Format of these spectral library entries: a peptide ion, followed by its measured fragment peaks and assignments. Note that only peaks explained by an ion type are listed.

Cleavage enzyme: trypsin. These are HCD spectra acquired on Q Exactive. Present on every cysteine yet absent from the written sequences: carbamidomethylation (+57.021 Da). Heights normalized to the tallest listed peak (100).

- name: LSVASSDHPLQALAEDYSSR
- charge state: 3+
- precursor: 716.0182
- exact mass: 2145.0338
Product m/z	intensity (%)	label
159.113	41	int(SV-CO)
169.096	9	int(SV-H2O)
175.119	14	y1
187.108	36	int(SV)
235.119	10	int(HP)
339.203	12	int(PLQ)
349.184	9	y3
512.253	51	y4
627.276	31	y5
756.320	33	y6
801.382	9	y14(2+)
827.351	45	y7
922.441	9	y8-H2O
940.435	17	y8
1011.483	35	y9
1122.517	12	y10-NH3
1139.540	19	y10
1252.617	9	y11
1349.672	100	y12
Estimated confidence: 99%